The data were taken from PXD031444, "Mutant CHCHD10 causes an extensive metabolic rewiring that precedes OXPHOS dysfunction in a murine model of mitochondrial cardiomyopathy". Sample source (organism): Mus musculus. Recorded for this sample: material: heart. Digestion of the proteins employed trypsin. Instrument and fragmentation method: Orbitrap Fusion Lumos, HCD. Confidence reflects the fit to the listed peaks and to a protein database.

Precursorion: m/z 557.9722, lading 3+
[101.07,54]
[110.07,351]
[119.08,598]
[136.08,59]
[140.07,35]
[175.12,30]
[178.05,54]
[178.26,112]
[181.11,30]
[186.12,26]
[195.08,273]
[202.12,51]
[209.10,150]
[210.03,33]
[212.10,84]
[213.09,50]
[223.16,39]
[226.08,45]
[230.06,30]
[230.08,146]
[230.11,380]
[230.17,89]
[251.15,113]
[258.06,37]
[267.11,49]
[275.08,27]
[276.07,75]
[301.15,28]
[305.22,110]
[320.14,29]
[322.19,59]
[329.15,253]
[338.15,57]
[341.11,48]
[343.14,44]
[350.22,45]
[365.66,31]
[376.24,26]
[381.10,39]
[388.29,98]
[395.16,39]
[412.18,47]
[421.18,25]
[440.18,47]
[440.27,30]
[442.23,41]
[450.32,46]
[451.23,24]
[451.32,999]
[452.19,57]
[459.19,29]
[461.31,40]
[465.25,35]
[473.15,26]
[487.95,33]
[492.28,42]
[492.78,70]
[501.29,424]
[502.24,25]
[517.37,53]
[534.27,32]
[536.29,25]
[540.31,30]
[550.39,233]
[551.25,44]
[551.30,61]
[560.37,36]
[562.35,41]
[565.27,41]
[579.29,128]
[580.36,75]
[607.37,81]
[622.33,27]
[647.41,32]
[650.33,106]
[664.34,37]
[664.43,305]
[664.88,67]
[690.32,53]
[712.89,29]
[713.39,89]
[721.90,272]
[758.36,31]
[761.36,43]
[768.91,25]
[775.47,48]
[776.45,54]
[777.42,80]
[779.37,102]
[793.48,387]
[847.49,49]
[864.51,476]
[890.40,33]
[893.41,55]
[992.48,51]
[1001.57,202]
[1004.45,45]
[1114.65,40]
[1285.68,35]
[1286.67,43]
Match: TQNDVLHAENVK[+304.2071], confident
Modified residues: a TMTpro tag on K12 | Mass error: +2.1 ppm | Matched intensity: 64% | Cleavages seen: 10 of 11 | Taxon: Mus musculus | Neutral mass: 1670.895 Da
Assigned peaks: 451.32 -> y1 +K[+304.2071], 550.39 -> y2 +V, 664.43 -> y3 +N, 793.48 -> y4 +E, 864.51 -> y5 +A, 1001.57 -> y6 +H, 501.29 -> y6²⁺, 1114.65 -> y7 +L, 607.37 -> y8²⁺ +V, 664.88 -> y9²⁺ +D, 721.90 -> y10²⁺ +N, 230.11 -> b2 +TQ, 459.19 -> b4 +ND, 647.41 -> y3-NH3, 775.47 -> y4-H2O, 776.45 -> y4-NH3, 847.49 -> y5-NH3, 492.28 -> y6-H2O²⁺, 492.78 -> y6-NH3²⁺, 712.89 -> y10-H2O²⁺, 713.39 -> y10-NH3²⁺, 777.42 -> y11-NH3²⁺, 212.10 -> b2-H2O, 213.09 -> b2-NH3, 202.12 -> a2, 181.11 -> int. HA-CO, 209.10 -> int. HA, 223.16 -> int. LH-CO, 230.08 -> int. ND, 251.15 -> int. LH, 320.14 -> int. HAE-H2O, 322.19 -> int. LHA, 329.15 -> int. NDV, 338.15 -> int. HAE, 350.22 -> int. VLH, 442.23 -> int. NDVL, 451.23 -> int. LHAE, 452.19 -> int. HAEN, 465.25 -> int. DVLH, 101.07 -> immonium Q, 110.07 -> immonium H, 305.22 -> cleaved tag